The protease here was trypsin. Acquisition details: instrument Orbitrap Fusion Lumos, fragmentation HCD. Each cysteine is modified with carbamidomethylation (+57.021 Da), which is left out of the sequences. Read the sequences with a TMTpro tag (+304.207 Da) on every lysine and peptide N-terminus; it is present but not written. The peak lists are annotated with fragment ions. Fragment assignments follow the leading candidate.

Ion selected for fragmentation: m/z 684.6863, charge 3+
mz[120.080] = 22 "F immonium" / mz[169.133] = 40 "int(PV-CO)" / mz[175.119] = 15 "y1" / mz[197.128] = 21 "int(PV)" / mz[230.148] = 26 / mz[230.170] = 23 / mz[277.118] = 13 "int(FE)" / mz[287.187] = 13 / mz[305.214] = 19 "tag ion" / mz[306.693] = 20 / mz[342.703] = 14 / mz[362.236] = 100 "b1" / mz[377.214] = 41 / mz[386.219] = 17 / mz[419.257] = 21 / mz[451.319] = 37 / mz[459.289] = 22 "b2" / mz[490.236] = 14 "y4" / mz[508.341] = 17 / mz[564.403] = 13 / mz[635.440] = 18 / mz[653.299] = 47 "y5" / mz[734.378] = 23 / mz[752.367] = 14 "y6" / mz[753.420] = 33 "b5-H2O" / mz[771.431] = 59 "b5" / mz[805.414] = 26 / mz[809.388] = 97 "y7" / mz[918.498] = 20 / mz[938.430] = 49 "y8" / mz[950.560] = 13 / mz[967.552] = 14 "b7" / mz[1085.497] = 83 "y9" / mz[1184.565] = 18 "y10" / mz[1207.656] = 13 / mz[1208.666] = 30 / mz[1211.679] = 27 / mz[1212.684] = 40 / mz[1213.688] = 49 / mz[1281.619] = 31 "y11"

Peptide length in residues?
16 residues long.

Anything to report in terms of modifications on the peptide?
No, nothing to report.

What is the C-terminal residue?
R = arginine.

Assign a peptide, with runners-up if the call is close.
GPPQSPVFEGVYNNSR
Assignment confidence: 0.99

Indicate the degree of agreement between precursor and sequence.
Expected m/z 684.6872; deviation -1.3 ppm.

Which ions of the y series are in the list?
y1, y4, y5, y6, y7, y8, y9, y10 and y11.